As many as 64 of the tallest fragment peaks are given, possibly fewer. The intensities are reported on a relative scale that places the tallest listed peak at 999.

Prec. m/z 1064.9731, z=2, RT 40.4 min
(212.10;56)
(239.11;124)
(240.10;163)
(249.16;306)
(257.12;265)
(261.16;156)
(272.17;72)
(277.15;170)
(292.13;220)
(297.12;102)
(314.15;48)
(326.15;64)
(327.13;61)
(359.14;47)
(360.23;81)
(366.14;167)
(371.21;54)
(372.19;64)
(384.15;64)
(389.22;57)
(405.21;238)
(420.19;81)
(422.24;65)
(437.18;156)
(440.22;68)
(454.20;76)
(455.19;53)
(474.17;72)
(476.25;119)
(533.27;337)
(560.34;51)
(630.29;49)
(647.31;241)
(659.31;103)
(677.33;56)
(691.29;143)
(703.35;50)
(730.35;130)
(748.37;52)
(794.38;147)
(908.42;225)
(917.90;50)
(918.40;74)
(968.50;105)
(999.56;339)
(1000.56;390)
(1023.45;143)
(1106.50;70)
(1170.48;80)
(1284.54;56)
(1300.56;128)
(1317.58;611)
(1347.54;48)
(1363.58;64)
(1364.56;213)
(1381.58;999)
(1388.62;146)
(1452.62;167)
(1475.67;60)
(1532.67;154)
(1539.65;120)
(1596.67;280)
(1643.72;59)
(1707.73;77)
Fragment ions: 1452.62 = y13+, 1539.65 = y14+ +S, 1596.67 = y15+ +G, 277.15 = b2+ +IY, 405.21 = b3+ +Q, 533.27 = b4+ +Q, 677.33 = b6+ +GS, 659.31 = b6-H2O+, 249.16 = a2+
Call: IYQQGSGVDPSMFSQNNEQ (prob. 0.50)
Measured neutral mass: 2127.932 Da

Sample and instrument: Enzyme: trypsin. Which instrument? Q Exactive.